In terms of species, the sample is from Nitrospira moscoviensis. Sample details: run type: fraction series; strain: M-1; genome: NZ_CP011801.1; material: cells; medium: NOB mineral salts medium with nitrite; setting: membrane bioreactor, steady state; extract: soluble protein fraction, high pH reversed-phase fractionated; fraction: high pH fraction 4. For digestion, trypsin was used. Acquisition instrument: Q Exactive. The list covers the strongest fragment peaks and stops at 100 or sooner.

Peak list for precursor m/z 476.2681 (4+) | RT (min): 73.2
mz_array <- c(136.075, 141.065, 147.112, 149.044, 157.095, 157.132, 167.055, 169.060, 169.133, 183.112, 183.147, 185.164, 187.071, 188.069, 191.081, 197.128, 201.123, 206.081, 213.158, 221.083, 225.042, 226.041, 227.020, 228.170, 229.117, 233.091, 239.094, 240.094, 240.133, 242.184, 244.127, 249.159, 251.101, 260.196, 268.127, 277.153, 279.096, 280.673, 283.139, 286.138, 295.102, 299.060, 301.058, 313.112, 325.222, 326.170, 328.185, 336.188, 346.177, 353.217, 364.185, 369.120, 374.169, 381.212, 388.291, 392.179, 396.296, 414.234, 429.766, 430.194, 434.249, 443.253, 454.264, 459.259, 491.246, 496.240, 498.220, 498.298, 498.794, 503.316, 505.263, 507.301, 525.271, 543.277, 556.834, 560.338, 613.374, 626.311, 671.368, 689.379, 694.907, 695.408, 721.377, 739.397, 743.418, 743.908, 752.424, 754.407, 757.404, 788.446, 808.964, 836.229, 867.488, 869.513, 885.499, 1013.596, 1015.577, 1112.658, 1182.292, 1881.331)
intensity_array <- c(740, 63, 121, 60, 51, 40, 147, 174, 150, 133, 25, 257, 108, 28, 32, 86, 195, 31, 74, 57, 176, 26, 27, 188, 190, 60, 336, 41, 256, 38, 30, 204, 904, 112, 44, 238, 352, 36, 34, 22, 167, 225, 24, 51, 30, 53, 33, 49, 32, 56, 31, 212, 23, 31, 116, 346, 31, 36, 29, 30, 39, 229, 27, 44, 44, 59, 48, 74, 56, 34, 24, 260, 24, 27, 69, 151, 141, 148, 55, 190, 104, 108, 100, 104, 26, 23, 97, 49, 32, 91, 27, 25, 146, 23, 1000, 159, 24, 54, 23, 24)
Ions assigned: 147.112 is y(1) +K, 260.196 is y(2) +L, 388.291 is y(3) +K, 503.316 is y(4) +D, 560.338 is y(5) +G, 280.673 is y(5)++, 689.379 is y(6) +E, 788.446 is y(7) +V, 885.499 is y(8) +P, 443.253 is y(8)++, 1013.596 is y(9) +K, 507.301 is y(9)++, 1112.658 is y(10) +V, 556.834 is y(10)++, 613.374 is y(11)++ +L, 694.907 is y(12)++ +Y, 752.424 is y(13)++ +D, 808.964 is y(14)++ +L, 187.071 is b(2) +EG, 286.138 is b(3) +V, 242.184 is y(2)-H2O, 671.368 is y(6)-H2O, 336.188 is y(6)-H2O++, 867.488 is y(8)-H2O, 434.249 is y(8)-H2O++, 498.298 is y(9)-H2O++, 498.794 is y(9)-NH3++, 743.418 is y(13)-H2O++, 743.908 is y(13)-NH3++, 169.060 is b(2)-H2O, 268.127 is b(3)-H2O, 381.212 is b(4)-H2O, 496.240 is b(5)-H2O, 157.095 is int. GV, 169.133 is int. PV-CO, 185.164 is int. VL-CO, 197.128 is int. PV, 201.123 is int. LD-CO, 213.158 is int. VL, 228.170 is int. VK, 229.117 is int. LD, 244.127 is int. DK, 249.159 is int. YL-CO, 251.101 is int. DY-CO, 277.153 is int. YL, 279.096 is int. DY, 325.222 is int. VKP, 326.170 is int. PVE, 328.185 is int. VLD, 392.179 is int. LDY, 414.234 is int. GDKL, 430.194 is int. EGDK, 454.264 is int. KPVE, 491.246 is int. VLDY, 498.220 is int. PVEGD, 505.263 is int. LDYL, 626.311 is int. PVEGDK, 136.075 is imm. Y, 695.408 is y(12)++ isotope
Call: EGVLDYLVKPVEGDKLK, 99%
Theoretical neutral mass: 1901.0510 Da
Precursor mass error: -4.0 ppm
Bonds covered: 15 of 16
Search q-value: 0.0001
Protein match: Putative Response regulator, CheY-like (NITMOv2_4091, A0A0K2GHP0)
Position in protein: 113-129
Taxon: Nitrospira moscoviensis
Order taken from the database: E1-G2